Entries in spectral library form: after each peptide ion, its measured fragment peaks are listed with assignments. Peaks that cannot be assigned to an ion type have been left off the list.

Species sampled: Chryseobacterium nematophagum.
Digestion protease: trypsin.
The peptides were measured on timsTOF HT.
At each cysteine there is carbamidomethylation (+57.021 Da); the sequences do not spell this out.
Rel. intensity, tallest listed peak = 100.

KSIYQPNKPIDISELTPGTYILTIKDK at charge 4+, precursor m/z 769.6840
pic 390.235 / 5 (y3)
pic 492.282 / 5 (b4)
pic 503.320 / 7 (y4)
pic 603.315 / 6 (b5-NH3)
pic 604.368 / 23 (y5)
pic 620.339 / 19 (b5)
pic 634.345 / 5 (b11-NH3++)
pic 675.388 / 9 (y12++)
pic 699.396 / 7 (b12++)
pic 717.451 / 45 (y6)
pic 830.536 / 24 (y7)
pic 831.442 / 6 (b7)
pic 993.600 / 18 (y8)
pic 1094.648 / 10 (y9)
pic 1151.660 / 11 (y10)
pic 1230.711 / 18 (y11-H2O)
pic 1248.721 / 100 (y11)
pic 1284.697 / 14 (b11)
pic 1349.769 / 17 (y12)
pic 1397.789 / 6 (b12)
pic 1466.800 / 11 (b13-H2O)
pic 1484.812 / 9 (b13)
pic 1595.837 / 10 (b14-H2O)
pic 1613.857 / 38 (b14)
pic 1698.948 / 5 (a15)
pic 1708.925 / 5 (b15-H2O)
pic 1726.943 / 25 (b15)
pic 1809.977 / 14 (b16-H2O)
pic 1827.991 / 50 (b16)
pic 2065.097 / 12 (b19-H2O)
pic 2083.115 / 11 (b19)
pic 2117.167 / 5 (y19)
pic 2228.166 / 14 (b20-H2O)
pic 2246.172 / 13 (b20)
pic 3075.701 / 44 (precursor)
Est. probability: 99%

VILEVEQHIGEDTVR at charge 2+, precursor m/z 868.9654
pic 455.288 / 4 (b4)
pic 554.360 / 2 (b5)
pic 676.328 / 9 (y6)
pic 683.397 / 1 (b6)
pic 706.358 / 1 (y12++)
pic 789.411 / 4 (y7)
pic 811.457 / 2 (b7)
pic 926.472 / 4 (y8)
pic 948.523 / 2 (b8)
pic 1054.535 / 1 (y9)
pic 1061.600 / 3 (b9)
pic 1183.571 / 1 (y10)
pic 1282.643 / 5 (y11)
pic 1524.763 / 8 (y13)
pic 1637.837 / 2 (y14)
pic 1736.924 / 100 (precursor)
Est. probability: 99%